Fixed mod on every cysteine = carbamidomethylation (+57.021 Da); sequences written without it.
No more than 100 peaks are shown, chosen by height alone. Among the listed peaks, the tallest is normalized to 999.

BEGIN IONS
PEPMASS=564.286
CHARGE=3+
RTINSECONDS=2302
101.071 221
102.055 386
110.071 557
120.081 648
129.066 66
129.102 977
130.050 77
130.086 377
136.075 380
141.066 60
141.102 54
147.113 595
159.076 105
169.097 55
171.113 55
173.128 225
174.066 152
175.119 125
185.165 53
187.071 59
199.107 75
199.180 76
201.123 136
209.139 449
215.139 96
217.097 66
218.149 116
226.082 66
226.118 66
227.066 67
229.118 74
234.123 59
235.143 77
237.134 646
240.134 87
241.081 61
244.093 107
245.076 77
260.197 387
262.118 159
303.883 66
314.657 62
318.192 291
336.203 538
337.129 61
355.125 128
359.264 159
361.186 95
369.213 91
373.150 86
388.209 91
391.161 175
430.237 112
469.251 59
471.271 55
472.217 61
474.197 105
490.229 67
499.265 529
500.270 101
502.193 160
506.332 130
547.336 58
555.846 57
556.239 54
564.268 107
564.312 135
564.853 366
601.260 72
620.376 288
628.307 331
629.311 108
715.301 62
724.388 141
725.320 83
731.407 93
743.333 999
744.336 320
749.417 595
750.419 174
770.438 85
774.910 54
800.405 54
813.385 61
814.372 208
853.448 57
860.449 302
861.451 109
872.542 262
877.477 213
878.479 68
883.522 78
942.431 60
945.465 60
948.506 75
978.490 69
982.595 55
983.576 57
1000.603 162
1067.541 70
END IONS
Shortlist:
* HVVYEDAQENFVLK (99%)
Mods: none
Formula: C77H115N19O24
Backbone bonds with an ion: 12 of 13
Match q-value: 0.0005
Source protein: Obscurin (OBSCN, Q5VST9)
Protein positions: 284-297
Stretches of unproven order: H1-V2
Annotation: 101.071 immonium Q, 102.055 immonium E, 110.071 immonium H, 120.081 immonium F, 129.102 y1-H2O, 130.086 y1-NH3, 136.075 immonium Y, 147.113 y1, 159.076 DA-CO internal, 187.071 DA internal, 209.139 a2, 226.082 EN-H2O internal, 227.066 ED-H2O internal, 234.123 NF-CO internal, 237.134 b2, 244.093 EN internal, 245.076 ED internal, 260.197 y2, 262.118 NF internal, 314.657 b5++, 318.192 b3-H2O, 336.203 b3, 359.264 y3, 361.186 NFV internal, 373.150 ENF-H2O internal, 391.161 ENF internal, 430.237 y7-H2O++, 471.271 a4, 490.229 ENFV internal, 499.265 b4, 500.270 b4 isotope, 506.332 y4, 620.376 y5, 628.307 b5, 629.311 b5 isotope, 725.320 b6-H2O, 731.407 y6-H2O, 743.333 b6, 744.336 b6 isotope, 749.417 y6, 750.419 y6 isotope, 814.372 b7, 860.449 y7-NH3, 861.451 y7-NH3 isotope, 877.477 y7, 878.479 y7 isotope, 942.431 b8, 948.506 y8

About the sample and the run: Material from Homo sapiens was analysed. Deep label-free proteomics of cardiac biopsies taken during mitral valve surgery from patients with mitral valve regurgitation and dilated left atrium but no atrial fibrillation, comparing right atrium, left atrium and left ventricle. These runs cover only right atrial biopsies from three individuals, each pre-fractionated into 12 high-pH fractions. The enzyme used for digestion was trypsin. The mass spectrometer used was Q Exactive, with HCD as the fragmentation method.